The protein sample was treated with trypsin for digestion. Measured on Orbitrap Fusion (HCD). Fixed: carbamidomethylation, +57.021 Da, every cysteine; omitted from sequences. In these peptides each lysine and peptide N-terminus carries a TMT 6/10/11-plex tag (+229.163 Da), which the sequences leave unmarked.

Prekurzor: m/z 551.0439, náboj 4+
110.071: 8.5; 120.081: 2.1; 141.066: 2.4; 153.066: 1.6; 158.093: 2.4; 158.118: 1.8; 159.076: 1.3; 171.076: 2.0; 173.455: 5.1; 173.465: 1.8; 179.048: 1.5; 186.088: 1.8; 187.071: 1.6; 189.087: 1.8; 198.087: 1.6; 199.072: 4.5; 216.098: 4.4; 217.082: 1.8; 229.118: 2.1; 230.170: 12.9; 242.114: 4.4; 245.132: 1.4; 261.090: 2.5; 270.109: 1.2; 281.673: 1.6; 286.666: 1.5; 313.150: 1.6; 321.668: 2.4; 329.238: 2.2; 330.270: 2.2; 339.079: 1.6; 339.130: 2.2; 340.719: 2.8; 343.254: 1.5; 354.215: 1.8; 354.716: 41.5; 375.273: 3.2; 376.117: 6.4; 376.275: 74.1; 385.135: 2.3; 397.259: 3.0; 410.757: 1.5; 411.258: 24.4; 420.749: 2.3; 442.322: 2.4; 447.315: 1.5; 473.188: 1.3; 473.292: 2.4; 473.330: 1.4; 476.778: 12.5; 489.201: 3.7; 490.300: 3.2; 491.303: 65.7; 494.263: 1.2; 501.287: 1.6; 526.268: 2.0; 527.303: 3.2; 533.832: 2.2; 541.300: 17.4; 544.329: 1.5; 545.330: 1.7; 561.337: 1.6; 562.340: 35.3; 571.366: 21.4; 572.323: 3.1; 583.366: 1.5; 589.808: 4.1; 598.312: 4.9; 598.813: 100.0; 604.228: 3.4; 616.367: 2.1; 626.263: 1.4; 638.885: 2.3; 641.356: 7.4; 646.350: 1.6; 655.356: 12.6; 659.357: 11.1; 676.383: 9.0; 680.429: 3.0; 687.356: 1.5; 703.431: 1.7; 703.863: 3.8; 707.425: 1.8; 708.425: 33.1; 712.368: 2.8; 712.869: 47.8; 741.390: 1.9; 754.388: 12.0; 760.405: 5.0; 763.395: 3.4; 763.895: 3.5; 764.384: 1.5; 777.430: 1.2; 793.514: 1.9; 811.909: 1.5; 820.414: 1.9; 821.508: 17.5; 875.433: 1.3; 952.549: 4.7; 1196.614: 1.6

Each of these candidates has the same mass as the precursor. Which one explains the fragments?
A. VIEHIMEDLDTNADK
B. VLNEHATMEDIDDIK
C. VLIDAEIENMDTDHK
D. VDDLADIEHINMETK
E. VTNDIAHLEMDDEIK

A, peptide VIEHIMEDLDTNADK. Compare the matched b and y ions: 22 for A, 3 for B, 3 for C, 2 for D and 4 for E.

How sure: 0.99
Annotated peaks: 598.81: b8++, 376.28: y1, 491.30: y2, 712.87: b10++, 354.72: b4++, 562.34: y3, 708.43: b4, 411.26: b5++, 571.37: b3, 821.51: b5, 541.30: b7++, 230.17: tag ion, 655.36: b9++, 476.78: b6++, 754.39: b11-H2O++, 659.36: y4-NH3, 676.38: y4, 110.07: imm H, 376.12: internal-MED, 760.41: y5-NH3, 952.55: b6, 199.07: internal-DT-H2O, 216.10: internal-TN, 589.81: b8-H2O++, 703.86: b10-H2O++, 489.20: internal-IMED, 763.90: b11++ 13C, 763.40: b11++, 680.43: a4, 261.09: internal-ME, 158.09: internal-NA-CO, 442.32: b2, 473.29: y2-H2O, 329.24: b1, 229.12: internal-DL, 793.51: a5, 820.41: b12++, 217.08: internal-DT, 189.09: internal-DT-CO, 186.09: internal-NA, 281.67: y3++, 1196.61: b8, 198.09: internal-TN-H2O, 646.35: b9-H2O++, 187.07: internal-AD, 544.33: y3-H2O, 245.13: internal-IM, 473.19: internal-EDLD, 875.43: y6-NH3, 159.08: internal-AD-CO, 777.43: y5